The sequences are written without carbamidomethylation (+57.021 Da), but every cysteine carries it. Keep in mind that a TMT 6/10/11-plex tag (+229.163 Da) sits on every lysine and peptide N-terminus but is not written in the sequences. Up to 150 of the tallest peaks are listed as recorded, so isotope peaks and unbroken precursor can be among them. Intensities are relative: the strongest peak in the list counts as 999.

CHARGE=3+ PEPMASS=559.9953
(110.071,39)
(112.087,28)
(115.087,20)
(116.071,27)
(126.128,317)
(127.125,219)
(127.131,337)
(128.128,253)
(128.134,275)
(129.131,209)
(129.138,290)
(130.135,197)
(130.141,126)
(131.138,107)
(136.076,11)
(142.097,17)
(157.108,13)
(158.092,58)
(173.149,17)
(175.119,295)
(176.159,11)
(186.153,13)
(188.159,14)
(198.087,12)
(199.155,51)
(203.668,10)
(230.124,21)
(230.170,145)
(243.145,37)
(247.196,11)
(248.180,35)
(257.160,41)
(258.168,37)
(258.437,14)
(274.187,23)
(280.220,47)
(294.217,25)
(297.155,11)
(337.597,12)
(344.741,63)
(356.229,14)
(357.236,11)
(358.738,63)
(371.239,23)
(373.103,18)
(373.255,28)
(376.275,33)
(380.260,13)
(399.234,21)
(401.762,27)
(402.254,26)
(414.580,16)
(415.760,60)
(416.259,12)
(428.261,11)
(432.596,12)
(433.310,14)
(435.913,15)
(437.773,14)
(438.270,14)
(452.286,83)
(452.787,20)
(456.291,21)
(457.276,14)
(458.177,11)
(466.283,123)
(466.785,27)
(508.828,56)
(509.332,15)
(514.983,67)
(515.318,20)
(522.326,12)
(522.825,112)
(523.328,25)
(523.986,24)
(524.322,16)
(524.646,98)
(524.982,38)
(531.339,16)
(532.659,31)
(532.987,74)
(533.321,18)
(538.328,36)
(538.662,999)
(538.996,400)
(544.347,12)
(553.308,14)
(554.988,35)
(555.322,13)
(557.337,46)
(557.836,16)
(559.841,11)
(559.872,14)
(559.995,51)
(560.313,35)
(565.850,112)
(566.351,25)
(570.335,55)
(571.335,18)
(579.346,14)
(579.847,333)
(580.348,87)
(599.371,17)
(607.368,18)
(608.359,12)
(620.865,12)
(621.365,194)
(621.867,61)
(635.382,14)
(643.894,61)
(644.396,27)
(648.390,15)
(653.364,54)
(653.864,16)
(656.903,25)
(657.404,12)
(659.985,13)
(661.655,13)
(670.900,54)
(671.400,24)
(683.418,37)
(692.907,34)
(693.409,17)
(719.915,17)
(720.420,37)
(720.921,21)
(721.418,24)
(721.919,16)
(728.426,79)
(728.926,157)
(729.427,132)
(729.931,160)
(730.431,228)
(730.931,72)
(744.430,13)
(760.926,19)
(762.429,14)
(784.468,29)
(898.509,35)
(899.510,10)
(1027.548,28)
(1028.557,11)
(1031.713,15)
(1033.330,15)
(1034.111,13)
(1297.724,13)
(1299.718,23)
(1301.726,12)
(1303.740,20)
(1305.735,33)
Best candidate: KENTLNM[Oxidation]VVR
Chance of being right: 0.99
Formula: C66[13C]8H130N18[15N]2O21S
Precursor error: -0.5 ppm
Explained intensity: 61%
Bond coverage: 9 of 9
Protein match: Serine protease HTRA1 (Htra1, Q9R118)
Protein's organism: Mus musculus
Precursor neutral mass: 1676.964 Da
Residues the ladder does not order: none
Peak identities: 175.119 -> y1, 274.187 -> y2, 373.255 -> y3, 294.217 -> b1^2, 358.738 -> b2^2, 415.760 -> b3^2, 466.283 -> b4^2, 522.825 -> b5^2, 579.847 -> b6^2, 653.364 -> b7^2, 157.108 -> y1-H2O, 158.092 -> y1-NH3, 257.160 -> y2-NH3, 356.229 -> y3-NH3, 456.291 -> y4-CH4SO, 570.335 -> y5-CH4SO, 683.418 -> y6-CH4SO, 784.468 -> y7-CH4SO, 898.509 -> y8-CH4SO, 1027.548 -> y9-CH4SO, 457.276 -> b4-H2O^2, 538.662 -> precursor-CH4SO^3, 559.995 -> precursor^3, 112.087 -> immonium R-NH3, 230.170 -> whole tag, 126.128 -> reporter, 127.125 -> reporter, 127.131 -> reporter, 128.128 -> reporter, 128.134 -> reporter, 129.131 -> reporter, 129.138 -> reporter, 130.135 -> reporter, 130.141 -> reporter, 131.138 -> reporter, 416.259 -> b3^2 iso1, 466.785 -> b4^2 iso1, 523.328 -> b5^2 iso1, 538.996 -> precursor-CH4SO^3 iso1, 571.335 -> y5-CH4SO iso1, 580.348 -> b6^2 iso1, 653.864 -> b7^2 iso1, 899.510 -> y8-CH4SO iso1, 1028.557 -> y9-CH4SO iso1

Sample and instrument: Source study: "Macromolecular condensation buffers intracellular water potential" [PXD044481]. Organism(s): Mus musculus. Lysis in urea, Lys-C/trypsin digestion, TMT10plex labelling, pooled, basic pH reverse-phase fractionation into 18 fractions, nanoLC-MS/MS on Q Exactive Plus, data-dependent acquisition. Experimental condition: material: primary lung fibroblasts; tmt channels: control, hypoosmotic, hyperosmotic, low temperature, high temperature (duplicates) mixed in one run. Enzyme: trypsin. Fragmentation = HCD.